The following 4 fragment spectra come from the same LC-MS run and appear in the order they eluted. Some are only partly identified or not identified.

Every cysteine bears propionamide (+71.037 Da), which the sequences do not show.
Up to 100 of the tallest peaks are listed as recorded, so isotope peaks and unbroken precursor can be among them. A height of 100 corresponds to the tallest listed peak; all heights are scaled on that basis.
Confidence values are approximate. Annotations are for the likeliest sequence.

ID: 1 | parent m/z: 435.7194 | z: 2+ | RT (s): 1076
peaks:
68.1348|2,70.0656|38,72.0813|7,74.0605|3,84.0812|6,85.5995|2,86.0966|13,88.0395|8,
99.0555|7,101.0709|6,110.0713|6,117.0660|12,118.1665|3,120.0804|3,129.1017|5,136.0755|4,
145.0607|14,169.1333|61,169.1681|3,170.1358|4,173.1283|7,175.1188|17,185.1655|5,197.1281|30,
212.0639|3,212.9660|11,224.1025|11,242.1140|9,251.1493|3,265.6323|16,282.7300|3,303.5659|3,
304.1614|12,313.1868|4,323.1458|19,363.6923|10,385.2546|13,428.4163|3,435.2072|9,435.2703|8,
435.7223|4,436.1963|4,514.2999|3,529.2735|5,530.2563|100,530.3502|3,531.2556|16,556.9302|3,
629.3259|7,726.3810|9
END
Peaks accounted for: 175.1188: y1 +R, 304.1614: y2 +E, 530.2563: y4 +PE, 265.6323: y4^2+, 629.3259: y5 +V, 726.3810: y6 +P, 363.6923: y6^2+, 145.0607: b2 +GS, 242.1140: b3 +P, 224.1025: b3-H2O, 117.0660: a2, 435.7223: parent^2+, 169.1333: PV-CO internal, 197.1281: PV internal, 70.0656: P immonium, 72.0813: V immonium, 170.1358: PV-CO internal 13C, 531.2556: y4 13C
Peptide call: GSPVPEER
Match confidence: 99%

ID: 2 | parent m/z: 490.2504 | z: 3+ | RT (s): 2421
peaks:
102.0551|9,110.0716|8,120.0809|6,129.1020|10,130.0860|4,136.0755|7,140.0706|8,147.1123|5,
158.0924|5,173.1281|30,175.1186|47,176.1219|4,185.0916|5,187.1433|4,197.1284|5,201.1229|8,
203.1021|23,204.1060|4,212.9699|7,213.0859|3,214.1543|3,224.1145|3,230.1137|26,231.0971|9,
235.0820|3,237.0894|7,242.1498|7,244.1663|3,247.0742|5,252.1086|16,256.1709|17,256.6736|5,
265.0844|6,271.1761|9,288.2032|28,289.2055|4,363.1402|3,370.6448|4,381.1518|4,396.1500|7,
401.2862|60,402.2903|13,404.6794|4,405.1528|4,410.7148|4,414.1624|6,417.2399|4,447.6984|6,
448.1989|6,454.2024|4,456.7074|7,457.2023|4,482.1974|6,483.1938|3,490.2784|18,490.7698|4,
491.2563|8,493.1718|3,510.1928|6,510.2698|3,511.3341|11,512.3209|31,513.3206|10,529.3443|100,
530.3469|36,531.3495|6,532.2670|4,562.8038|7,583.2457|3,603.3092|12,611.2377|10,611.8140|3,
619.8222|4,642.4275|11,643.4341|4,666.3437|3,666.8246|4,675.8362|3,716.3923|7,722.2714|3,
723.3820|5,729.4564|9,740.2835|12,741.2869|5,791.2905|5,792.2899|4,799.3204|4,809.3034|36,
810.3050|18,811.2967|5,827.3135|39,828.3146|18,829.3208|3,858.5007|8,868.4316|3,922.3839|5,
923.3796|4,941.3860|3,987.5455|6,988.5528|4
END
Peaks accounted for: 175.1186: y1 +R, 288.2032: y2 +L, 401.2862: y3 +I, 529.3443: y4 +Q, 642.4275: y5 +I, 729.4564: y6 +S, 858.5007: y7 +E, 987.5455: y8 +E, 562.8038: y9^2+ +H, 619.8222: y10^2+ +N, 231.0971: b2 +TE, 482.1974: b4 +NH, 611.2377: b5 +E, 740.2835: b6 +E, 370.6448: b6^2+, 827.3135: b7 +S, 414.1624: b7^2+, 158.0924: y1-NH3, 271.1761: y2-NH3, 511.3341: y4-H2O, 512.3209: y4-NH3, 675.8362: y11-NH3^2+, 213.0859: b2-H2O, 722.2714: b6-H2O, 809.3034: b7-H2O, 405.1528: b7-H2O^2+, 922.3839: b8-H2O, 203.1021: a2, 454.2024: a4, 583.2457: a5, 799.3204: a7, 173.1281: SI-CO internal, 201.1229: SI internal, 214.1543: IQ-CO internal, 224.1145: NH-CO internal, 242.1498: IQ internal, 252.1086: NH internal, 363.1402: ENH-H2O internal, 381.1518: ENH internal, 396.1500: HEE internal, 510.1928: ENHE internal, 102.0551: E immonium, 110.0716: H immonium, 176.1219: y1 13C, 204.1060: a2 13C, 289.2055: y2 13C, 402.2903: y3 13C, 513.3206: y4-NH3 13C, 530.3469: y4 13C, 531.3495: y4 13C2, 643.4341: y5 13C, 741.2869: b6 13C, 810.3050: b7-H2O 13C, 828.3146: b7 13C, 829.3208: b7 13C2, 923.3796: b8-H2O 13C, 988.5528: y8 13C
Peptide call: TENHEESIQILR
Match confidence: 99%

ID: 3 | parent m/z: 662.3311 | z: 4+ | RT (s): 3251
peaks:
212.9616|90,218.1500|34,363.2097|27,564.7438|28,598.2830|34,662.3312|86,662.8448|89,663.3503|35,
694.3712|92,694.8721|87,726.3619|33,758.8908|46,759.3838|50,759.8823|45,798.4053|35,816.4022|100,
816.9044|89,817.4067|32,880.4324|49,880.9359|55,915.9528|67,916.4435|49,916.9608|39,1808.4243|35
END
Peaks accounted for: 218.1500: y2 +AK, 694.3712: y13^2+, 758.8908: y14^2+ +E, 880.4324: y16^2+ +QD, 915.9528: y17^2+ +A, 816.4022: b8, 598.2830: b6-H2O, 798.4053: b8-H2O, 662.3312: parent^4+, 694.8721: y13^2+ 13C, 817.4067: b8 13C, 880.9359: y16^2+ 13C
Peptide call: GTEQSITVAQDEGIRPNTTMEGLAK
Match confidence: 60%

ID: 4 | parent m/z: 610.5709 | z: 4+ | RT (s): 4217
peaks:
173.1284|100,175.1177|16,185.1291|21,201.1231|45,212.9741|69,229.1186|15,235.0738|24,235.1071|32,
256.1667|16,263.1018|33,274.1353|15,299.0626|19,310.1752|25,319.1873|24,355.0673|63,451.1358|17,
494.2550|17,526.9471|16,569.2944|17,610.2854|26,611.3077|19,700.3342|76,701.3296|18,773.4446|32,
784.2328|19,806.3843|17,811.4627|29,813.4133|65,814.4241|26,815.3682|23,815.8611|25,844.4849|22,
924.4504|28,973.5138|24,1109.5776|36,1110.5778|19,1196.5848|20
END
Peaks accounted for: 310.1752: y2 +YK, 700.3342: y6, 813.4133: y7 +L, 1109.5776: y10 +PAQ, 1196.5848: y11 +S, 185.1291: b2 +IA, 256.1667: b3 +A, 811.4627: b9, 924.4504: y8-NH3, 806.3843: y15-NH3^2+, 814.4241: y7 13C, 1110.5778: y10 13C
Peptide call: IAALQSAGVVVSM(ox)SPAQLGTTMYK
Match confidence: 90%

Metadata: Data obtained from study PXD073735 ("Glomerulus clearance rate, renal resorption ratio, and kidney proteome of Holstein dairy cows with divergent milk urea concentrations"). Sampled organism(s): Bos taurus. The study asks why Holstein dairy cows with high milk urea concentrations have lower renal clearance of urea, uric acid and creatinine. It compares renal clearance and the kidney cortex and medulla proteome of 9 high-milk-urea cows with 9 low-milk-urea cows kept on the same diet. Conditions of this sample: strain: German Holstein; material: kidney cortex and medulla; medium: total mixed ration, 15% crude protein. enzyme=trypsin. Instrument = Q Exactive HF.